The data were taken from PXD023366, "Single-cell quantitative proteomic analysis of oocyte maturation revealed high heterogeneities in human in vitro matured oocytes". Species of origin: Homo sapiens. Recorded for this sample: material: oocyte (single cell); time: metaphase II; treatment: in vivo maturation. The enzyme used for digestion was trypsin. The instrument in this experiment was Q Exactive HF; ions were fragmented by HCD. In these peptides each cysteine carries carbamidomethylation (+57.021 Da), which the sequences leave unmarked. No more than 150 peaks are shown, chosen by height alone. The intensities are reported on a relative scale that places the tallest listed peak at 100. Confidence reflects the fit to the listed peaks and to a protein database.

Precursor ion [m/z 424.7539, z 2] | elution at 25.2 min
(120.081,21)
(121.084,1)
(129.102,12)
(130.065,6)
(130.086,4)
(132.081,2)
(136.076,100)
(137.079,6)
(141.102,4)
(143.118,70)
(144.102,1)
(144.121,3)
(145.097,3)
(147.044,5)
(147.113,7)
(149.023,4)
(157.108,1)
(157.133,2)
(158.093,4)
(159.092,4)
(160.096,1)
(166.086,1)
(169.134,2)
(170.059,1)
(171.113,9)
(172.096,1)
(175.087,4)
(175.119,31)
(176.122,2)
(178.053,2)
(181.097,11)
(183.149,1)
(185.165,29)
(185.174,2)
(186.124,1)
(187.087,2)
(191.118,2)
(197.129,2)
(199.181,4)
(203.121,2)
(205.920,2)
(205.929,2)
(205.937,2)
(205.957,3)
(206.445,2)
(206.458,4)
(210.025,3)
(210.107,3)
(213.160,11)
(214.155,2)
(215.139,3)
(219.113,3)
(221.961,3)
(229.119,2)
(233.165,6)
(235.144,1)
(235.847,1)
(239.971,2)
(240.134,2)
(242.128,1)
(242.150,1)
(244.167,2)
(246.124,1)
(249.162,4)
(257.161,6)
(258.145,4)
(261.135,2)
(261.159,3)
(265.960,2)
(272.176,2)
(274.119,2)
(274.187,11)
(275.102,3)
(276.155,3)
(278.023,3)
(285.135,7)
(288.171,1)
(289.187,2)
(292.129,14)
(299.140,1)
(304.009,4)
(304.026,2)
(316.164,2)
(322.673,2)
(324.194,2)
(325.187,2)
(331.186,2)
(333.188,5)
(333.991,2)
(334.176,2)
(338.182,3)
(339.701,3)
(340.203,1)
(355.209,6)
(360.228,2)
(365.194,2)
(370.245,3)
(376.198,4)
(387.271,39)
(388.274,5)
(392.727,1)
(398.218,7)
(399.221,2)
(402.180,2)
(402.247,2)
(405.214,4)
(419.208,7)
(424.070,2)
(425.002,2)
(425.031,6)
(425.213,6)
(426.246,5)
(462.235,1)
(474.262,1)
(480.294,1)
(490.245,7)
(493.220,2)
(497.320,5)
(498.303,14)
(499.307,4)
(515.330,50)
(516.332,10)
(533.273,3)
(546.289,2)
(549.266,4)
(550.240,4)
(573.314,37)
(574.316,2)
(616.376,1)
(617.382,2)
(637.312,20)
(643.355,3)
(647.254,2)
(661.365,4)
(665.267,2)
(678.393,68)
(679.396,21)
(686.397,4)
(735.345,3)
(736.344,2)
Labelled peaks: y1 175.119, y2 274.187, y3 387.271, y4 515.330, y5 678.393, y5++ 339.701, b2 171.113, b3 334.176, b4 462.235, y1-H2O 157.108, y1-NH3 158.093, y2-NH3 257.161, y3-NH3 370.245, y4-H2O 497.320, y4-NH3 498.303, y5-NH3 661.365, y5-NH3++ 331.186, b3-H2O 316.164, a2 143.118, int LV-CO 185.165, int LV 213.160, int QL-CO 214.155, int QL 242.150, int YQ 292.129, int LYQ 405.214, immonium Y 136.076, immonium Y M+1 137.079, a2 M+1 144.121, y1 M+1 176.122, y5++ M+1 340.203, y3 M+1 388.274, y4-NH3 M+1 499.307, y4 M+1 516.332, y5 M+1 679.396
Potential peptides:
- GLYQLVR (98%)
Formula: C39H65N11O10
Bonds covered: 5 of 6
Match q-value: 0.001
From protein: Bone morphogenetic protein 15 (BMP15, O95972)
Residues: 126-132
Protein's organism: Homo sapiens
Measured neutral mass: 847.493 Da